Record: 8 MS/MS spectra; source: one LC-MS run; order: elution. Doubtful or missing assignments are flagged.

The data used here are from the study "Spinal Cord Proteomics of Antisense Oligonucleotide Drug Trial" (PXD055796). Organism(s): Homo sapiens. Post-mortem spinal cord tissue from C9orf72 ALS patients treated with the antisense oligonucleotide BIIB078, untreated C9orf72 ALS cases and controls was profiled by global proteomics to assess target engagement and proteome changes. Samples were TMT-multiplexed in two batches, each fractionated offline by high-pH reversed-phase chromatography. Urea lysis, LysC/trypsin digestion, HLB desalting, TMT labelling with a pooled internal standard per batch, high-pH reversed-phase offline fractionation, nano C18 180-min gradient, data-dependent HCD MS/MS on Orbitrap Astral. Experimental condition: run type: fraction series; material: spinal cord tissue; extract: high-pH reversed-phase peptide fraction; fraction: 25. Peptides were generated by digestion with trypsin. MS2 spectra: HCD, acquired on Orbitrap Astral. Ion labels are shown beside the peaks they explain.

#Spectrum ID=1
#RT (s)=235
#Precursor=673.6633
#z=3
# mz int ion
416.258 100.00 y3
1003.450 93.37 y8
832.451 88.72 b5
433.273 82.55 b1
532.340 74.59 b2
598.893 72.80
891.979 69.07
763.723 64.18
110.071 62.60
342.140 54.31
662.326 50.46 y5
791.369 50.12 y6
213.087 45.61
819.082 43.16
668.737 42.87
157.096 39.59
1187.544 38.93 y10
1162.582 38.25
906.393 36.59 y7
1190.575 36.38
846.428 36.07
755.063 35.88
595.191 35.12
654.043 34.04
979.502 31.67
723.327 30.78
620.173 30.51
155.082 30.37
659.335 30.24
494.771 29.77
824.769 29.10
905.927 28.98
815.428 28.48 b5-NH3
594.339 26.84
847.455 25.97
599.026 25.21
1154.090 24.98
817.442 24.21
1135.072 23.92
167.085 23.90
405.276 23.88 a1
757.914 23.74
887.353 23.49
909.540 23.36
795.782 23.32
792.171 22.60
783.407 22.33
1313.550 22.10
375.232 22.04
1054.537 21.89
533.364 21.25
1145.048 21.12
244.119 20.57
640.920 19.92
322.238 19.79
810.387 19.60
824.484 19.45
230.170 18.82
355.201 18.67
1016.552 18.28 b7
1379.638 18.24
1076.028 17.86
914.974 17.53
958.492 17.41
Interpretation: (+304.21)-QVQN(+0.98)GPSPDEMDIQR (90%)

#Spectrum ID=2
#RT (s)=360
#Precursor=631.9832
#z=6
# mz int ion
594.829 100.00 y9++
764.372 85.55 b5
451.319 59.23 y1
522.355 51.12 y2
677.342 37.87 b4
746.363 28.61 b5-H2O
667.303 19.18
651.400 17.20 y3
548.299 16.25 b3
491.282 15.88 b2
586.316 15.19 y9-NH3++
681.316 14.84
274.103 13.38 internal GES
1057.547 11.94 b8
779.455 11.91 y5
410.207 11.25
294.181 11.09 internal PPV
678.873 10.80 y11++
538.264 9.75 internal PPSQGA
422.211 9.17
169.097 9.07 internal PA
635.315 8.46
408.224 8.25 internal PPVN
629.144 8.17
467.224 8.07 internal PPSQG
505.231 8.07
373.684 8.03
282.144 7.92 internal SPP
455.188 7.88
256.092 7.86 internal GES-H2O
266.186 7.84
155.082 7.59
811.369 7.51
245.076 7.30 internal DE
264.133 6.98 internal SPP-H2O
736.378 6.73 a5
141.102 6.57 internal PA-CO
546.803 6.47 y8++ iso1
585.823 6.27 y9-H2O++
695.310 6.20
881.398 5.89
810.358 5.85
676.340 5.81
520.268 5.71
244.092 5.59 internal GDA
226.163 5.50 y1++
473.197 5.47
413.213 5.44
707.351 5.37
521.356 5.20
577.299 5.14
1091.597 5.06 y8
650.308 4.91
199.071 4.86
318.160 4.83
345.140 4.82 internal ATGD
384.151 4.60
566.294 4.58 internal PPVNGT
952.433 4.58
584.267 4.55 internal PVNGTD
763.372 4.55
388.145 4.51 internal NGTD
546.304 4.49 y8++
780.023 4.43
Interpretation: (+304.21)-GEGESPPVNGTDEAAGATGDAIEPAPPSQGAEAK(+304.21) at M+1 (90%)

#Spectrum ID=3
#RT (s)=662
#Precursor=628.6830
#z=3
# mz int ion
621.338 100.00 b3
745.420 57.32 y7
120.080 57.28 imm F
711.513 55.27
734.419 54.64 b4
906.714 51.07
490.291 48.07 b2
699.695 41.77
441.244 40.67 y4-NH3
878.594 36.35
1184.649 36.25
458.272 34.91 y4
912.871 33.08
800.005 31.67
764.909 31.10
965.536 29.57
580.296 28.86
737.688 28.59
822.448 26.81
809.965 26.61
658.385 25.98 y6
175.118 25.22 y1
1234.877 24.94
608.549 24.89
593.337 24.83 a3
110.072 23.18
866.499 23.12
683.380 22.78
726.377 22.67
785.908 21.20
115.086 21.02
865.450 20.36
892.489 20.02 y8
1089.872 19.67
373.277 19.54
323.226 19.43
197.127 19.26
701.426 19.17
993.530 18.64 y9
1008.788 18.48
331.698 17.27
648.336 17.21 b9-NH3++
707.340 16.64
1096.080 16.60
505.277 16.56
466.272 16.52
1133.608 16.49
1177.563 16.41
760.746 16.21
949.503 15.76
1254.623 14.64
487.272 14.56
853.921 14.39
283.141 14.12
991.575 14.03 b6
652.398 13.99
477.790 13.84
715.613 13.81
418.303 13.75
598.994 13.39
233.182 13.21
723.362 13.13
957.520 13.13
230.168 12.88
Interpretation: (+304.21)-ANMLRTFSSIPVSR at M+1 (90%)

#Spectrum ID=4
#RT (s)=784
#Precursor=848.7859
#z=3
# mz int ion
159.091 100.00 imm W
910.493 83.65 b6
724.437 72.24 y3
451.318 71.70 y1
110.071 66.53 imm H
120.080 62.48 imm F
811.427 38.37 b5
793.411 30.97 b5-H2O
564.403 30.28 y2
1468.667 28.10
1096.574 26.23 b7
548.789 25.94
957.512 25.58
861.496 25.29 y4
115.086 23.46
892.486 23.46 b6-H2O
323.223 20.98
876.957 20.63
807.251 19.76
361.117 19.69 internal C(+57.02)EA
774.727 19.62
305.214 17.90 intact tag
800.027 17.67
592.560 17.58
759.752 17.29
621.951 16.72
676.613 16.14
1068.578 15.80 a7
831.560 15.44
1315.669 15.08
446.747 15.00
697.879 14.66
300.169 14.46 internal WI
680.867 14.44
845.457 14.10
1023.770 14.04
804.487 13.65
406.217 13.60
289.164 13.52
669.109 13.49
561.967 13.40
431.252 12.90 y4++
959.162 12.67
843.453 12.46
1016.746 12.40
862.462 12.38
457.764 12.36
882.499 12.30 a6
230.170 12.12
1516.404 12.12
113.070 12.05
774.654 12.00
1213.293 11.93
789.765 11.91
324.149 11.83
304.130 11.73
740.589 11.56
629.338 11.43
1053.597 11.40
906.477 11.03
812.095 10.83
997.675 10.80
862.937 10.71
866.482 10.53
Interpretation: (+304.21)-GQSFSVWILC(+57.02)EAHC(+57.02)LK(+304.21) at M+1 (90%)

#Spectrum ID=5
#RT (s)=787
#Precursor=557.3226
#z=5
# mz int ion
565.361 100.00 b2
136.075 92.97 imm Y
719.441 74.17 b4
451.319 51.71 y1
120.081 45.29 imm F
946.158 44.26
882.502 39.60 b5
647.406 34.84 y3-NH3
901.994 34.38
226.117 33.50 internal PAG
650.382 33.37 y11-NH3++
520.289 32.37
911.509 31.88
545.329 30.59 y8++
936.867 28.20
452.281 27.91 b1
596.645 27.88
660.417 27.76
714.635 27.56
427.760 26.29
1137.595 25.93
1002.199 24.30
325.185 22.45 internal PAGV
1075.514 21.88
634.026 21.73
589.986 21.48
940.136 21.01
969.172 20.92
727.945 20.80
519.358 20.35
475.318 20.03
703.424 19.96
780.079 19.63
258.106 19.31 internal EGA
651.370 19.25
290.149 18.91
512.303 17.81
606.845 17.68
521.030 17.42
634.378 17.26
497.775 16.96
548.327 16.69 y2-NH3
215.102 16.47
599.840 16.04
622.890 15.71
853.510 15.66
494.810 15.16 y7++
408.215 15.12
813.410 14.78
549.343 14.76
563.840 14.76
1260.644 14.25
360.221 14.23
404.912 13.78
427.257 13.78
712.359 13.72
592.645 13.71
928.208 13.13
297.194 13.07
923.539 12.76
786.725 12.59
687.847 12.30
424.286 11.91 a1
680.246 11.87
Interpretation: (+304.21)-FLPGYVGGIQEGAVTPAGVVNK(+304.21) at M+1 (90%)

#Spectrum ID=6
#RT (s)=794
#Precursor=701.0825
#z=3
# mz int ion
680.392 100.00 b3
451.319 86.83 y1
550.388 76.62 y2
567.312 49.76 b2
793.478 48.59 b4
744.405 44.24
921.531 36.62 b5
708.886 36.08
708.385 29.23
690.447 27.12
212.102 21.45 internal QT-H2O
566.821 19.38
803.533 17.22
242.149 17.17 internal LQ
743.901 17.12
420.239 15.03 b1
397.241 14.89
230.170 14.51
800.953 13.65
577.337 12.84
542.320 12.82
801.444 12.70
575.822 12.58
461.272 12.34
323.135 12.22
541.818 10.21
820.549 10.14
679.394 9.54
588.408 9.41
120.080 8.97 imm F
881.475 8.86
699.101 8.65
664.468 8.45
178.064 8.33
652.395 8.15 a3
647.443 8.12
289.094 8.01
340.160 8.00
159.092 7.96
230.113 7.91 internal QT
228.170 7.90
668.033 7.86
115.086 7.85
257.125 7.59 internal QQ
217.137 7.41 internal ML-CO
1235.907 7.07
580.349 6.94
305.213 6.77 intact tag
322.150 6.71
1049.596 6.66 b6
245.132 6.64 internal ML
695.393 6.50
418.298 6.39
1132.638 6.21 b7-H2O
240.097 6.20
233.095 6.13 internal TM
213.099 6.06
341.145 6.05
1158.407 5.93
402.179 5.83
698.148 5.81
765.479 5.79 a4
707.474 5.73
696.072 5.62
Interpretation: (+304.21)-DFLLQQTMLRVK(+304.21) at M+1 (75%); alternatively (+304.21)-DFLLQQ(+0.98)TMLRVK(+304.21) (15%)
The extra dalton could be deamidation or an isotope peak.

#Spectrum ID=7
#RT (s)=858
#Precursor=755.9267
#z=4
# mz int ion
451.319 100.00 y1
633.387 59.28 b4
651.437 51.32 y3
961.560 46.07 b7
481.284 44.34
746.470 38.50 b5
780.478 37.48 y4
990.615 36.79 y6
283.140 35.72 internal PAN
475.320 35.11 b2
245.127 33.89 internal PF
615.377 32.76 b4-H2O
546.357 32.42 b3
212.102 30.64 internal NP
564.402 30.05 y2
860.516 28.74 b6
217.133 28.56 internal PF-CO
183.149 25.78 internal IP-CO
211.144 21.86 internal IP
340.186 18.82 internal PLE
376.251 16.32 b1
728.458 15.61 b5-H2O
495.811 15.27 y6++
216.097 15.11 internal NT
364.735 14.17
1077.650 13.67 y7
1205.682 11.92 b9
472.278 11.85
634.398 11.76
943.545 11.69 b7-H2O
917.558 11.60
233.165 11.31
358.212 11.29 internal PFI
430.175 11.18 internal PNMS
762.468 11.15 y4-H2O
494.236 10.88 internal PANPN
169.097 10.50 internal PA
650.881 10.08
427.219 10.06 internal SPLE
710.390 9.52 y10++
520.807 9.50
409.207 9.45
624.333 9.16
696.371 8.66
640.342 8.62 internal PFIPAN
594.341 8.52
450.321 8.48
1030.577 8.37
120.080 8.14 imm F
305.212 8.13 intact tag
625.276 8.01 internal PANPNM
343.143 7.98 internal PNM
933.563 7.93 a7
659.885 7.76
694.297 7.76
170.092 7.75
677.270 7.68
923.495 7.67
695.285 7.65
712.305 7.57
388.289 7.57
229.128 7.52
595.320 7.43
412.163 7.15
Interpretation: (+304.21)-AVASLNTPFIPANPNMSPLESIK(+304.21) at M+1 (98%)

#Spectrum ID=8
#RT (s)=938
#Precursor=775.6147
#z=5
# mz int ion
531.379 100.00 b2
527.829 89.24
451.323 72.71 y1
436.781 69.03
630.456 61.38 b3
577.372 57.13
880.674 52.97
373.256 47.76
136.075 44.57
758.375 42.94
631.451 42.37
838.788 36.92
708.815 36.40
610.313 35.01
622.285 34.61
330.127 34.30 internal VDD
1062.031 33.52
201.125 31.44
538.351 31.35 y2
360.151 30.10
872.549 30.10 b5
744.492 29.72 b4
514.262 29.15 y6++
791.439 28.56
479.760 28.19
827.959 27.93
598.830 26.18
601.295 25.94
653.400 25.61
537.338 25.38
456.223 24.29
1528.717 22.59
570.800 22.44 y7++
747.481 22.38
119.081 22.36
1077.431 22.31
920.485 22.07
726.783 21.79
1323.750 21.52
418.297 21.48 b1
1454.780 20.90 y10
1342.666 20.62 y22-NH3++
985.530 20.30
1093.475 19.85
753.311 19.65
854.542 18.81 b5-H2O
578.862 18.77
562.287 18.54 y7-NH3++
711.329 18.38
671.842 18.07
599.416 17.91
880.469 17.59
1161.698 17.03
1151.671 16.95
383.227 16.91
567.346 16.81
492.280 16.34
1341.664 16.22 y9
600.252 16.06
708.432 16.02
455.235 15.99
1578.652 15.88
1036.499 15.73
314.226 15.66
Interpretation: (+304.21)-ILVNQLSVDDVNVLTC(+57.02)ATGTLSNLTC(+57.02)NNSK(+304.21) at M+2 (90%)